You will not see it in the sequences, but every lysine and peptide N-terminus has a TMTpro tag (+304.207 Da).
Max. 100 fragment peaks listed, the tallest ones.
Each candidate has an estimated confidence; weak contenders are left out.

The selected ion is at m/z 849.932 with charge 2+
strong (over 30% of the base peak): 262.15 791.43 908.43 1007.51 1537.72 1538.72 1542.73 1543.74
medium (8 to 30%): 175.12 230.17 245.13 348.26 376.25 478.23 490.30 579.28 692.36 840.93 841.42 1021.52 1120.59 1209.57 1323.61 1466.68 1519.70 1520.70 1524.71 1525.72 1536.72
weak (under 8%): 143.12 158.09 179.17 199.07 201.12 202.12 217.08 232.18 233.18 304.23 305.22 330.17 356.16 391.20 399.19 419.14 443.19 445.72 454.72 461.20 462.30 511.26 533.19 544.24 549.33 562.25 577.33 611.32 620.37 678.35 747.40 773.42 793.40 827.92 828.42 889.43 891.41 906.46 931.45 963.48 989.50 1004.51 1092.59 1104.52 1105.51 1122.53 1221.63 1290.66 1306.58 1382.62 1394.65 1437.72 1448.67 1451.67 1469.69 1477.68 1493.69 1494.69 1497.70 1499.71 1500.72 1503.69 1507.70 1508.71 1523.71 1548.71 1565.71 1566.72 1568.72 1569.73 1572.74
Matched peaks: 175.12 y(1) | 262.15 y(2) | 391.20 y(3) | 478.23 y(4) | 579.28 y(5) | 678.35 y(6) | 791.43 y(7) | 906.46 y(8) | 1007.51 y(9) | 1122.53 y(10) | 1209.57 y(11) | 1323.61 y(12) | 376.25 b(1) | 490.30 b(2) | 577.33 b(3) | 692.36 b(4) | 793.40 b(5) | 908.43 b(6) | 1021.52 b(7) | 1120.59 b(8) | 1221.63 b(9) | 1437.72 b(11) | 158.09 y(1)-NH3 | 245.13 y(2)-NH3 | 461.20 y(4)-NH3 | 562.25 y(5)-NH3 | 773.42 y(7)-H2O | 889.43 y(8)-NH3 | 989.50 y(9)-H2O | 1104.52 y(10)-H2O | 1105.51 y(10)-NH3 | 1306.58 y(12)-NH3 | 891.41 b(6)-NH3 | 1290.66 b(10)-H2O | 1507.70 b(12)-NH3 | 348.26 a(1) | 462.30 a(2) | 549.33 a(3) | 1092.59 a(8) | 840.93 precursor-H2O²⁺ | 841.42 precursor-NH3²⁺ | 199.07 internal DT-H2O | 201.12 internal VT | 217.08 internal DT | 330.17 internal TDL | 419.14 internal SDTD | 305.22 cleaved tag | 1508.71 b(12)-NH3 isotope
Best match: ANSDTDLVTSESR
Chance of being right: 99%
Next best: nothing close
Modifications: only the fixed ones | Molecular formula: C62[13C]7H116N18[15N]2O29 | Calculated mass: 1697.8393 Da | Share of listed intensity explained: 52% | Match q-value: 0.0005 | Protein match: E3 ubiquitin-protein ligase HECW2 (Hecw2, Q6I6G8) | Location: 46-58 | Organism: Mus musculus | Residues the ladder does not order: none

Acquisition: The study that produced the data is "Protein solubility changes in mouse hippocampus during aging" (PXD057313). Material from Mus musculus was analysed. Protein digestion was performed with trypsin. Data were collected with HCD fragmentation on Orbitrap Exploris 480.